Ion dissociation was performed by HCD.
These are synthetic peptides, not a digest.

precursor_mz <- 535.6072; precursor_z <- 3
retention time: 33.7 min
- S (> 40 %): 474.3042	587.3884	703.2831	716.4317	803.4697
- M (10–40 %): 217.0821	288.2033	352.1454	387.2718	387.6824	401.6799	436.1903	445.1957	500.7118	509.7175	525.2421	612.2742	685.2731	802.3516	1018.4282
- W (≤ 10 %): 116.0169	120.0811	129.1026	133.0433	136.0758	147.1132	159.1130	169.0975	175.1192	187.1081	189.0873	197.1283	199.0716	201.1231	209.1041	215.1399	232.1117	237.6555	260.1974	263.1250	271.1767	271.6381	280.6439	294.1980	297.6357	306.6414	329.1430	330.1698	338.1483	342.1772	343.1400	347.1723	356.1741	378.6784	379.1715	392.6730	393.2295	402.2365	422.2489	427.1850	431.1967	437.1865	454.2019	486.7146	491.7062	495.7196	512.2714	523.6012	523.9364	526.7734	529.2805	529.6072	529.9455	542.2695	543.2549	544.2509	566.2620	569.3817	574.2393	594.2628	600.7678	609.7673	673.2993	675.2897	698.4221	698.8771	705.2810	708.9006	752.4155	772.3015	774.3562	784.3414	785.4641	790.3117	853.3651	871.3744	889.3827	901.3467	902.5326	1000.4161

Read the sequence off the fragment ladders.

The precursor, m/z 535.6072 with charge state 3+, has neutral mass 1603.800 Da.

y ions, from the C-terminus, starting at water plus a proton (19.018):
y1 175.1192: +156.1014 = R
y2 288.2033: +113.0841 = L/I
y3 387.2718: +99.0685 = V
y4 474.3042: +87.0324 = S
y5 587.3884: +113.0842 = L/I
y6 716.4317: +129.0433 = E
y7 803.4697: +87.0380 = S
y8 902.5326: +99.0629 = V
Subtract the last y ion from the whole peptide (MH+): 702.27 = a stretch that the mass alone does not identify

b ions in order from the N-terminus, measured from a proton (1.007):
b ion 543.2549: +542.2476 = a stretch that the mass alone does not identify
b ion 703.2831: +160.0282 = C(+57.02)
b ion 802.3516: +99.0685 = V
b ion 889.3827: +87.0311 = S
b ion 1018.4282: +129.0455 = E

The steps fix [gap 542.2476]C[Carbamidomethyl]VSELSVLR, where a mass stands for residues that they leave open. L stands for leucine or isoleucine, which have the same mass.

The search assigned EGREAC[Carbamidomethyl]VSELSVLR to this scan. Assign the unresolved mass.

EGREA accounts for the 542.2476 gap (calc. 542.245).
Total: 1603.799 Da calculated, 1603.800 Da from the precursor.

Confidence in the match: secure
Peak assignments: 175.12 = y1, 288.20 = y2, 387.27 = y3, 474.30 = y4, 237.66 = y4^2, 587.39 = y5, 294.20 = y5^2, 716.43 = y6, 803.47 = y7, 402.24 = y7^2, 902.53 = y8, 543.25 = b5, 703.28 = b6, 352.15 = b6^2, 802.35 = b7, 401.68 = b7^2, 889.38 = b8, 445.20 = b8^2, 1018.43 = b9, 509.72 = b9^2, 566.26 = b10^2, 271.18 = y2-NH3, 569.38 = y5-H2O, 698.42 = y6-H2O, 393.23 = y7-H2O^2, 454.20 = b4-H2O, 525.24 = b5-H2O, 263.13 = b5-H2O^2, 685.27 = b6-H2O, 343.14 = b6-H2O^2, 784.34 = b7-H2O, 392.67 = b7-H2O^2, 871.37 = b8-H2O, 436.19 = b8-H2O^2, 1000.42 = b9-H2O, 500.71 = b9-H2O^2, 600.77 = b11-H2O^2, 675.29 = a6, 774.36 = a7, 529.61 = precursor-H2O^3, 159.11 = VS-CO internal, 169.10 = VS-H2O internal, 187.11 = VS internal, 189.09 = SE-CO internal, 199.07 = SE-H2O internal, 201.12 = LS internal, 217.08 = SE internal, 133.04 = immonium C(cam), 529.95 = precursor-H2O^3 M+1